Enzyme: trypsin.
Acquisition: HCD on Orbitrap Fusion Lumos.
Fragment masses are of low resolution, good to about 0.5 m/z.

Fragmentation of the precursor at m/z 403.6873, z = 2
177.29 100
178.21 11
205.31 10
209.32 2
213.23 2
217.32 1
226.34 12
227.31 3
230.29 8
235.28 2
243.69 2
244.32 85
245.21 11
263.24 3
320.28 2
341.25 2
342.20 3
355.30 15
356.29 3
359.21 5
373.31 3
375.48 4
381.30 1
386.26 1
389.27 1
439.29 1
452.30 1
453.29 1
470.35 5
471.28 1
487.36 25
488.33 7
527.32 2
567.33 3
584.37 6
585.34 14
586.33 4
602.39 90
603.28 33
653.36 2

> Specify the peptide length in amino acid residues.
Residues: 7.

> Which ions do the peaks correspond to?
373.31 is y3 +EPK, 487.36 is y4 +N, 602.39 is y5 +D, 375.48 is y6^2 +F, 205.31 is b2 +GF, 226.34 is y2-H2O, 355.30 is y3-H2O, 470.35 is y4-NH3, 584.37 is y5-H2O, 585.34 is y5-NH3, 177.29 is a2, 244.32 is y2 or y4^2, 471.28 is y4-NH3+i, 488.33 is y4+i, 586.33 is y5-NH3+i, 603.28 is y5+i

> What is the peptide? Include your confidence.
1) GFDNEPK (99%)

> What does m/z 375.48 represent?
The m/z 375.48 peak is y6^2, meaning the last 6 residues (FDNEPK), charge 2+.

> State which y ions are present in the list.
y3, y4, y5 and y6.